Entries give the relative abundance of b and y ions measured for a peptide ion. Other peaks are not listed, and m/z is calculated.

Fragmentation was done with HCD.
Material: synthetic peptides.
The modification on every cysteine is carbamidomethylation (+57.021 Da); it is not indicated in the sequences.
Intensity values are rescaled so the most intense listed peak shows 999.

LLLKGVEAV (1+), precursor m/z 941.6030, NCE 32
227.175	999	b(2)
318.166	23	y(3)
340.259	236	b(3)
468.354	124	b(4)
525.376	528	b(5)
602.351	626	y(6)
624.444	548	b(6)
715.435	254	y(7)
753.487	320	b(7)
824.524	379	b(8)

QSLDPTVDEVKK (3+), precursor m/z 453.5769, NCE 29
147.113	189	y(1)
216.098	45	b(2)
275.208	145	y(2)
309.676	44	y(5) 2+
329.182	14	b(3)
359.211	218	y(6) 2+
374.276	96	y(3)
409.735	50	y(7) 2+
444.209	143	b(4)
458.261	999	y(8) 2+
503.319	109	y(4)
515.774	187	y(9) 2+
541.262	39	b(5)
572.316	11	y(10) 2+
615.832	13	y(11) 2+
618.346	588	y(5)
642.309	60	b(6)
717.414	419	y(6)
818.462	214	y(7)
915.515	114	y(8)
1030.542	34	y(9)

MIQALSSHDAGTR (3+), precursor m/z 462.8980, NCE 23
175.119	7	y(1)
245.132	220	b(2)
328.659	26	y(6) 2+
333.188	12	y(3)
372.175	30	y(7) 2+
373.190	75	b(3)
404.225	50	y(4)
415.691	148	y(8) 2+
434.721	3	b(8) 2+
444.228	31	b(4)
472.233	147	y(9) 2+
507.752	471	y(10) 2+
519.252	44	y(5)
556.264	2	b(11) 2+
557.312	6	b(5)
571.781	999	y(11) 2+
628.323	280	y(12) 2+
656.311	27	y(6)
743.343	27	y(7)
830.375	72	y(8)
943.459	35	y(9)
1014.496	16	y(10)

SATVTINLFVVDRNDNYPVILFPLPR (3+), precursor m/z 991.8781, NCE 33
159.076	283	b(2)
175.119	100	y(1)
260.124	539	b(3)
272.172	185	y(2)
359.193	86	b(4)
385.256	23	y(3)
460.240	160	b(5)
482.309	565	y(4)
526.337	32	y(9) 2+
573.324	34	b(6)
629.377	496	y(5)
687.367	35	b(7)
742.461	447	y(6)
800.451	76	b(8)
855.545	356	y(7)
857.475	662	y(14) 2+
914.989	140	y(15) 2+
954.614	127	y(8)
964.523	242	y(16) 2+
1014.057	341	y(17) 2+
1051.666	999	y(9)
1087.591	666	y(18) 2+
1144.134	299	y(19) 2+
1201.155	887	y(20) 2+
1214.730	105	y(10)
1257.697	501	y(21) 2+
1308.221	945	y(22) 2+
1328.772	314	y(11)
1357.755	178	y(23) 2+
1400.258	29	b(25) 2+
1408.279	60	y(24) 2+
1443.797	40	y(25) 2+
1443.799	40	y(12)
1557.842	57	y(13)
1645.854	20	b(15)
1759.897	18	b(16)
1922.961	26	b(17)

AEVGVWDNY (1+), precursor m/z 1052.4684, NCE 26
182.081	8	y(1)
201.087	103	b(2)
296.124	330	y(2)
300.155	129	b(3)
357.177	524	b(4)
411.151	122	y(3)
456.245	813	b(5)
597.230	999	y(4)
642.325	563	b(6)
696.299	83	y(5)
753.320	129	y(6)
757.352	311	b(7)
852.389	318	y(7)
871.394	204	b(8)
981.431	15	y(8)

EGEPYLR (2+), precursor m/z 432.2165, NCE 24
175.119	146	y(1)
187.071	65	b(2)
274.663	999	y(4) 2+
288.203	192	y(2)
316.114	36	b(3)
339.184	1	y(5) 2+
367.695	1	y(6) 2+
451.266	208	y(3)
548.319	833	y(4)
576.230	1	b(5)
677.362	28	y(5)
689.314	1	b(6)
734.383	29	y(6)

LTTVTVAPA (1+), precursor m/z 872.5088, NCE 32
187.108	999	y(2)
215.139	315	b(2)
258.145	443	y(3)
316.187	210	b(3)
415.255	248	b(4)
516.303	372	b(5)
615.371	140	b(6)
686.408	144	b(7)

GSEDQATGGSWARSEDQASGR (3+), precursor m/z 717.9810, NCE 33
145.061	79	b(2)
175.119	35	y(1)
319.172	29	y(3)
389.130	80	b(4)
518.268	241	y(5)
538.758	69	y(10) 2+
588.226	30	b(6)
631.797	74	y(11) 2+
633.295	60	y(6)
675.313	56	y(12) 2+
703.824	136	y(13) 2+
732.335	647	y(14) 2+
782.859	999	y(15) 2+
818.377	873	y(16) 2+
849.370	65	y(8)
882.406	319	y(17) 2+
939.920	372	y(18) 2+
1004.441	40	y(19) 2+

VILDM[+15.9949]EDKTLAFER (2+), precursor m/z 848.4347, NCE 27
175.119	118	y(1)
213.160	332	b(2)
304.162	55	y(2)
326.244	48	b(3)
441.271	58	b(4)
451.230	107	y(3)
490.264	10	y(8) 2+
522.267	146	y(4)
588.306	24	b(5)
623.323	8	b(11) 2+
628.303	273	y(10) 2+
635.351	110	y(5)
685.816	313	y(11) 2+
717.349	29	b(6)
736.399	208	y(6)
742.359	999	y(12) 2+
798.901	218	y(13) 2+
832.376	71	b(7)
864.494	214	y(7)
960.471	22	b(8)
979.521	165	y(8)
1061.518	34	b(9)
1108.563	142	y(9)
1174.602	39	b(10)
1245.640	37	b(11)
1255.599	82	y(10)
1370.626	157	y(11)
1392.708	14	b(12)
1483.710	121	y(12)
1521.750	19	b(13)

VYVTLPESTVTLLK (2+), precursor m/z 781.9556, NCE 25
147.113	5	y(1)
260.197	9	y(2)
263.139	238	b(2)
362.207	77	b(3)
373.281	4	y(3)
463.255	76	b(4)
474.329	14	y(4)
494.290	57	y(9) 2+
550.832	29	y(10) 2+
573.397	6	y(5)
576.339	107	b(5)
601.356	2	y(11) 2+
650.890	26	y(12) 2+
674.445	5	y(6)
732.421	5	y(13) 2+
761.477	14	y(7)
890.519	15	y(8)
987.572	999	y(9)
1100.656	101	y(10)
1201.704	219	y(11)
1300.772	94	y(12)

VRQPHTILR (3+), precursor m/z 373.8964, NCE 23
175.119	292	y(1)
256.177	58	b(2)
288.203	90	y(2)
309.677	620	b(5) 2+
360.201	304	b(6) 2+
384.235	174	b(3)
401.287	267	y(3)
473.285	68	b(8) 2+
502.335	999	y(4)
510.807	73	y(8) 2+
618.347	105	b(5)
639.394	101	y(5)

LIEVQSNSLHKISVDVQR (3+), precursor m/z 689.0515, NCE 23
175.119	7	y(1)
227.175	262	b(2)
356.218	158	b(3)
402.246	35	y(3)
455.286	68	b(4)
472.780	43	y(8) 2+
517.273	11	y(4)
541.309	35	y(9) 2+
583.345	24	b(5)
616.341	12	y(5)
625.349	27	b(11) 2+
641.367	12	y(11) 2+
681.891	85	b(12) 2+
698.389	55	y(12) 2+
703.373	86	y(6)
725.407	36	b(13) 2+
741.905	220	y(13) 2+
774.941	9	b(14) 2+
805.934	352	y(14) 2+
816.457	41	y(7)
832.454	24	b(15) 2+
855.468	364	y(15) 2+
919.990	999	y(16) 2+
976.532	38	y(17) 2+

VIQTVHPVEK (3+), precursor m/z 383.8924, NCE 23
147.113	542	y(1)
213.160	410	b(2)
276.155	114	y(2)
305.171	211	y(5) 2+
341.218	116	b(3)
375.224	74	y(3)
405.229	320	y(7) 2+
469.259	853	y(8) 2+
472.277	999	y(4)
525.801	827	y(9) 2+
609.336	359	y(5)
708.404	209	y(6)
809.452	546	y(7)

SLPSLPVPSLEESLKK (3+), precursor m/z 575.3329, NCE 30
147.113	220	y(1)
201.123	488	b(2)
298.176	447	b(3)
423.750	118	y(7) 2+
515.793	999	y(9) 2+
604.366	145	y(5)
613.853	564	y(11) 2+
670.395	479	y(12) 2+
713.911	195	y(13) 2+
733.409	201	y(6)
762.438	747	y(14) 2+
933.525	160	y(8)
1030.578	782	y(9)
1226.699	528	y(11)